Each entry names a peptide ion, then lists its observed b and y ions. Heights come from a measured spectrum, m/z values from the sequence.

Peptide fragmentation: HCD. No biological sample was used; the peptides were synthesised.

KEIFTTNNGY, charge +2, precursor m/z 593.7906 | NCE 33
182.081 ... 100 [y(1)]
239.103 ... 62 [y(2)]
258.145 ... 22 [b(2)]
310.176 ... 23 [b(5) 2+]
353.146 ... 12 [y(3)]
371.229 ... 64 [b(3)]
467.188 ... 12 [y(4)]
474.743 ... 12 [b(8) 2+]
503.254 ... 20 [b(9) 2+]
518.297 ... 49 [b(4)]
619.345 ... 32 [b(5)]
720.393 ... 20 [b(6)]
834.436 ... 25 [b(7)]
948.479 ... 19 [b(8)]
1005.500 ... 23 [b(9)]

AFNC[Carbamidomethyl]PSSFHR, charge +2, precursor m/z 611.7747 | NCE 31
175.119 ... 19 [y(1)]
219.113 ... 18 [b(2)]
312.178 ... 7 [y(2)]
333.156 ... 11 [b(3)]
365.685 ... 4 [y(6) 2+]
445.701 ... 8 [y(7) 2+]
459.246 ... 6 [y(3)]
493.186 ... 3 [b(4)]
502.722 ... 3 [y(8) 2+]
546.278 ... 11 [y(4)]
576.256 ... 8 [y(9) 2+]
633.310 ... 10 [y(5)]
730.363 ... 100 [y(6)]
890.394 ... 24 [y(7)]
1004.437 ... 32 [y(8)]

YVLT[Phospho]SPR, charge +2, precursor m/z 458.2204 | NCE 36
175.119 ... 100 [y(1)]
263.139 ... 63 [b(2)]
272.172 ... 62 [y(2)]
359.204 ... 74 [y(3)]

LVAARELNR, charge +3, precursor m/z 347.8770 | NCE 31
175.119 ... 12 [y(1)]
213.160 ... 3 [b(2)]
289.162 ... 2 [y(2)]
344.198 ... 1 [y(5) 2+]
379.717 ... 4 [y(6) 2+]
402.246 ... 5 [y(3)]
415.236 ... 100 [y(7) 2+]
464.770 ... 57 [y(8) 2+]
531.289 ... 7 [y(4)]

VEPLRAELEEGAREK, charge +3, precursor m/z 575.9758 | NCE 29
229.118 ... 13 [b(2)]
345.182 ... 1 [y(6) 2+]
466.246 ... 1 [y(8) 2+]
560.315 ... 3 [y(5)]
689.358 ... 4 [y(6)]
700.878 ... 1 [y(12) 2+]
749.405 ... 100 [y(13) 2+]
813.926 ... 7 [y(14) 2+]
818.400 ... 1 [y(7)]
1037.563 ... 1 [b(9)]

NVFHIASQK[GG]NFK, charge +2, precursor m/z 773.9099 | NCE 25
147.113 ... 11 [y(1)]
361.187 ... 12 [b(3)]
498.246 ... 44 [b(4)]
593.820 ... 41 [y(9) 2+]
611.330 ... 63 [b(5)]
667.354 ... 100 [y(10) 2+]
682.367 ... 23 [b(6)]
700.857 ... 24 [b(11) 2+]
716.888 ... 20 [y(11) 2+]
865.453 ... 36 [y(6)]
936.490 ... 95 [y(7)]
1049.574 ... 57 [y(8)]
1186.633 ... 28 [y(9)]
1333.701 ... 19 [y(10)]

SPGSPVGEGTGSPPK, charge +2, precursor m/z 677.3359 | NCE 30
185.092 ... 13 [b(2)]
242.114 ... 18 [b(3)]
244.166 ... 7 [y(2)]
329.146 ... 50 [b(4)]
341.218 ... 40 [y(3)]
426.198 ... 3 [b(5)]
428.250 ... 2 [y(4)]
485.272 ... 3 [y(5)]
513.267 ... 35 [y(11) 2+]
525.267 ... 7 [b(6)]
556.783 ... 8 [y(12) 2+]
586.320 ... 2 [y(6)]
633.820 ... 29 [y(14) 2+]
643.341 ... 11 [y(7)]
711.331 ... 3 [b(8)]
772.384 ... 5 [y(8)]
829.405 ... 31 [y(9)]
926.421 ... 2 [b(11)]
928.473 ... 9 [y(10)]
1013.453 ... 9 [b(12)]
1025.526 ... 100 [y(11)]
1110.506 ... 1 [b(13)]
1112.558 ... 8 [y(12)]
1169.580 ... 18 [y(13)]

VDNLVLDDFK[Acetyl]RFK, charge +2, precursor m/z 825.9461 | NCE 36
147.113 ... 2 [y(1)]
215.103 ... 27 [b(2)]
294.181 ... 3 [y(2)]
329.146 ... 90 [b(3)]
442.230 ... 32 [b(4)]
450.282 ... 9 [y(3)]
499.259 ... 3 [y(7) 2+]
541.298 ... 5 [b(5)]
555.801 ... 5 [y(8) 2+]
605.335 ... 5 [y(9) 2+]
620.388 ... 7 [y(4)]
661.877 ... 1 [y(10) 2+]
767.456 ... 43 [y(5)]
776.412 ... 1 [y(12) 2+]
882.483 ... 43 [y(6)]
997.510 ... 47 [y(7)]
1110.594 ... 100 [y(8)]
1209.663 ... 55 [y(9)]
1322.747 ... 8 [y(10)]
1436.790 ... 3 [y(11)]
1551.817 ... 1 [y(12)]